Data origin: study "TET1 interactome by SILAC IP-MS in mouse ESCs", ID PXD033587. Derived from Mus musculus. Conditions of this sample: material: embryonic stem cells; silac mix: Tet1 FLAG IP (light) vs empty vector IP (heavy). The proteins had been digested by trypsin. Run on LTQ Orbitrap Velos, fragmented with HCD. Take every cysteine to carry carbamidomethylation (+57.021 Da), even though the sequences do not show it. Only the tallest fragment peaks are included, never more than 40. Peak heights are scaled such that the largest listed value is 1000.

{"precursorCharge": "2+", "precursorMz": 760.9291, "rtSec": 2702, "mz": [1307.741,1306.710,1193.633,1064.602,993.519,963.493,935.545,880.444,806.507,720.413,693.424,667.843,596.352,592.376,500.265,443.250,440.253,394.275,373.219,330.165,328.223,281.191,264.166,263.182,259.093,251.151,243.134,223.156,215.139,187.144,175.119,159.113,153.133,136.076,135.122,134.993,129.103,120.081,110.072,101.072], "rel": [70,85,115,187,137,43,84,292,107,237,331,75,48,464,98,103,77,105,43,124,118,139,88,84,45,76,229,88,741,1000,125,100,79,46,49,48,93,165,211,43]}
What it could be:
  TILEEEITPTIQK[Label:13C(6)] - 99%
PTMs: a heavy SILAC label on K13 | Monoisotopic mass: 1519.8441 Da | Precursor mass error: -0.3 ppm | Matched intensity: 65% | Source protein: Structural maintenance of chromosomes protein 2 (Smc2, Q8CG48) | Residues: 197-209 | Precursor neutral mass: 1519.844 Da | Order taken from the database: T1-I2, P9-T10
Assigned peaks: 101.07 immonium Q, 135.12 y1-18, 153.13 y1, 187.14 a2, 215.14 b2, 243.13 internal LE, 259.09 internal EE, 263.18 y2-18, 264.17 y2-17, 281.19 y2, 328.22 b3, 394.28 y3, 440.25 internal PTIQ, 592.38 y5, 693.42 y6, 806.51 y7, 935.55 y8, 1064.60 y9, 1193.63 y10, 1306.71 y11